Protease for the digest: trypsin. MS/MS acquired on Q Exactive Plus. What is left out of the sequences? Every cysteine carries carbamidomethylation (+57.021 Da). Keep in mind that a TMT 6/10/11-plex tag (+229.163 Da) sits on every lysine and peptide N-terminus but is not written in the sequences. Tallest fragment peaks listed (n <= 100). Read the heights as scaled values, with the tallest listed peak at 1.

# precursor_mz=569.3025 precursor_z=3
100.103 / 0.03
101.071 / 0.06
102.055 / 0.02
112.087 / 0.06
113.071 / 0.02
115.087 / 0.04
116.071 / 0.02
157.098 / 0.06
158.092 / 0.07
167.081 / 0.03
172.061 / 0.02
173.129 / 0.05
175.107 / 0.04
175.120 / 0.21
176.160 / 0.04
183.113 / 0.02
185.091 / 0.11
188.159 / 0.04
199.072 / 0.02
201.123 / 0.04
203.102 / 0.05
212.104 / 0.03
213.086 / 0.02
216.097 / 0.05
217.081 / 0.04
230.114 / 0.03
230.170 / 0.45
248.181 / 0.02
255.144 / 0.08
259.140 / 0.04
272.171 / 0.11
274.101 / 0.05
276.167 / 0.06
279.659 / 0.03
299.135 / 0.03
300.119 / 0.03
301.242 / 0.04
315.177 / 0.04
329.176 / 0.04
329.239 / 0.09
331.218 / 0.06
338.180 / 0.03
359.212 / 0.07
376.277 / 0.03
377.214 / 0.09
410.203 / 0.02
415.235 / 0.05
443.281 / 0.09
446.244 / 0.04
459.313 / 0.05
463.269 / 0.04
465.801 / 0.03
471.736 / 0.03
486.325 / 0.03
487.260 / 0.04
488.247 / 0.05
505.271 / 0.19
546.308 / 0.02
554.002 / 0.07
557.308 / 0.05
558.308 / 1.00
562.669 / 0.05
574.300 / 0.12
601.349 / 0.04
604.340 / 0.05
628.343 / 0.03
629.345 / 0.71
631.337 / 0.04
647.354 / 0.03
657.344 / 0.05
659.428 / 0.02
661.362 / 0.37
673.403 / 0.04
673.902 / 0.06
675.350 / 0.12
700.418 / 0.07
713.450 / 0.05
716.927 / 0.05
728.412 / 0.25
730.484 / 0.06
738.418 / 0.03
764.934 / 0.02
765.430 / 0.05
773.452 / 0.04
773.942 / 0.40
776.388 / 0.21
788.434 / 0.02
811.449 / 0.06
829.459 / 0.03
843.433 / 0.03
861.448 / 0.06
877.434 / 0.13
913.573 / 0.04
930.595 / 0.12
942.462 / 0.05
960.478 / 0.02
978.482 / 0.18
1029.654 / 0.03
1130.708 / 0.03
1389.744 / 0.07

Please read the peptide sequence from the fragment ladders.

Precursor (3+) at m/z 569.3025: neutral mass 1704.886 Da.

y-ion series, C-terminus onward, starting at 19.018 (water plus a proton):
y1 175.120: +156.102 = R
y2 276.167: +101.047 = T
y3 377.214: +101.047 = T
y4 505.271: +128.057 = Q
y5 604.340: +99.069 = V
y6 661.362: +57.022 = G
y7 776.388: +115.026 = D
y8 877.434: +101.046 = T
y9 978.482: +101.048 = T
From the last y ion up to MH+: 727.41 = unidentified residues

From a start of one proton (1.007), the b ions read from the N-terminal end:
b1 329.239: +328.232 = V with the terminal +229.16
b2 443.281: +114.042 = N
b3 558.308: +115.027 = D
b4 629.345: +71.037 = A
b5 728.412: +99.067 = V
b6 829.459: +101.047 = T

Peptide matched to the spectrum: VNDAVTTDGVQTTR, computed mass 1704.885 Da.

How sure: 0.99
Matched peaks:
y1 175.12
y2 276.17
y3 377.21
y4 505.27
y5 604.34
y6 661.36
y7 776.39
y8 877.43
y9 978.48
b1 329.24
b2 443.28
b3 558.31
b4 629.35
b5 728.41
b6 829.46
y1-NH3 158.09
y2-NH3 259.14
y4-H2O 487.26
y4-NH3 488.25
y9-H2O 960.48
b6-H2O 811.45
a1 301.24
a4 601.35
a5 700.42
int(GV) 157.10
int(VT-CO) 173.13
int(TT-CO) 175.11
int(VT-H2O) 183.11
int(TT-H2O) 185.09
int(TD-H2O) 199.07
int(VT) 201.12
int(TT) 203.10
int(QT-H2O) 212.10
int(TD) 217.08
int(QT) 230.11
int(TDG) 274.10
Q immonium 101.07
R-NH3 immonium 112.09
cleaved tag 230.17